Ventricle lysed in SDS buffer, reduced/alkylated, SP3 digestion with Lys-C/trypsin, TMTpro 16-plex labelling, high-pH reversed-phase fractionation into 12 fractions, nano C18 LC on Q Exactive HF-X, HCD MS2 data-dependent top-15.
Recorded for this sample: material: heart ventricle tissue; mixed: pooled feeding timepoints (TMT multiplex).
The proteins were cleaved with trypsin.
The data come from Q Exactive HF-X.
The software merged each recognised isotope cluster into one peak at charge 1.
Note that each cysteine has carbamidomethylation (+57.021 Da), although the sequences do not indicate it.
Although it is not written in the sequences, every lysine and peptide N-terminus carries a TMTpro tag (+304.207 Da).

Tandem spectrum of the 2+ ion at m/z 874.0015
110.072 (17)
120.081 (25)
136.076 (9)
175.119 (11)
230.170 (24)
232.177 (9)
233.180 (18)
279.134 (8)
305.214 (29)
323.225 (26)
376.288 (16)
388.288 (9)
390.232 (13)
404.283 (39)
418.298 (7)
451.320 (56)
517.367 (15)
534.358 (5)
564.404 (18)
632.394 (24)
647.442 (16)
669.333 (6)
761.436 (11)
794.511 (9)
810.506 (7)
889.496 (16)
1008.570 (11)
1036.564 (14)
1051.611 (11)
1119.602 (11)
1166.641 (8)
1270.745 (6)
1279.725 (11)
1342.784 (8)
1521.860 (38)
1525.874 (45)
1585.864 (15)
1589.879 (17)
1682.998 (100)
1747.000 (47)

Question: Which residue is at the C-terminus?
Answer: The residue is lysine (K).

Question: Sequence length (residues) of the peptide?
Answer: Its length is 9 residues.

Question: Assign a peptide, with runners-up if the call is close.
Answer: VIDEQFM(ox)LK
Estimated probability: 99%

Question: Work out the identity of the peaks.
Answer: 451.320: y1, 564.404: y2, 404.283: b1, 517.367: b2, 632.394: b3, 761.436: b4, 889.496: b5, 1036.564: b6, 647.442: y3-CH4SO, 794.511: y4-CH4SO, 1051.611: y6-CH4SO, 1166.641: y7-CH4SO, 1279.725: y8-CH4SO, 1119.602: b7-CH4SO, 376.288: a1, 1008.570: a6, 1747.000: parent, 120.081: imm. F, 305.214: tag ion